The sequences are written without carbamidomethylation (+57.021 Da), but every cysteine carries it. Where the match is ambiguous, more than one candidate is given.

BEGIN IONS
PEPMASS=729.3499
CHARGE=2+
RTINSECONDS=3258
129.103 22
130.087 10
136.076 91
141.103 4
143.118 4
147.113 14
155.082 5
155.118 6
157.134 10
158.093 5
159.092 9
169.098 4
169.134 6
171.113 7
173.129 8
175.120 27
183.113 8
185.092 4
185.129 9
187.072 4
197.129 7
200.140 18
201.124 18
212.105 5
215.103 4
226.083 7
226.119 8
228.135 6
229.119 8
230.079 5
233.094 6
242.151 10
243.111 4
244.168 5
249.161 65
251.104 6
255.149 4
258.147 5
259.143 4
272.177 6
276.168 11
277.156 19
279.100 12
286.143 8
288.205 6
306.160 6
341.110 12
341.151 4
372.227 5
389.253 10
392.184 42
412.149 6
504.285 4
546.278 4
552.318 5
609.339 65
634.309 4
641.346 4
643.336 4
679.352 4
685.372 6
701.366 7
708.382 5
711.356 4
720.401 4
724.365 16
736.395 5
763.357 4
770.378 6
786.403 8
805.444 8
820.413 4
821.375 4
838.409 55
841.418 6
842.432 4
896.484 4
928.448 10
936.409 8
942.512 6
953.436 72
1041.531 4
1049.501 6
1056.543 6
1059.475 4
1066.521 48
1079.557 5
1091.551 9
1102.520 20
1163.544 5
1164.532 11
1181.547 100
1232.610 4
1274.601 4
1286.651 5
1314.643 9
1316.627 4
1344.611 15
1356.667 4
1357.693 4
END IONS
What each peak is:
1181.547	y10
136.076	imm Y
953.436	y8
249.161	a2
609.339	y5
838.409	y7
1066.521	y9
392.184	b3
175.120	y1
277.156	b2
201.124	int DL-CO
724.365	y6
1344.611	y11
279.100	int YD
1164.532	b10-H2O
276.168	y2
389.253	y3
229.119	int DL
936.409	y8-NH3
251.104	int YD-CO
1049.501	y9-NH3
1163.544	y10-H2O
552.318	y4
158.093	y1-NH3
230.079	int DN
372.227	y3-NH3
259.143	b2-H2O
821.375	y7-NH3
Best hit: LYDLDNDGYITR
How sure: confident, 99%
Runners-up: n/a
PTMs: none | Molecular formula: C64H96N16O23 | Theoretical neutral mass: 1456.6834 Da | Backbone bonds with an ion: 11 of 11 | Protein match: Neuronal calcium sensor 1 (NCS1, A0A6J2F1B7) | Residues: 107-118 | Taxon: Zalophus californianus | Order not shown by the fragments: none
Probable co-eluting peptide: NISNQLSIGTDISAEHSELR, 3+, precursor 728.70. Ions: b2 228.135, y2 288.205, y6 770.378, y7 841.418, y8 928.448, y9 1041.531, y12 1314.643

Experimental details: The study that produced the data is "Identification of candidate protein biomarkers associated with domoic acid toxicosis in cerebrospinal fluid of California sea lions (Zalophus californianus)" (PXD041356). The sample was sourced from Zalophus californianus. Conditions of this sample: material: cerebrospinal fluid; setting: stranded animals in rehabilitation, collected post-mortem. Digestion enzyme: trypsin. Spectra were acquired on Orbitrap Fusion Lumos.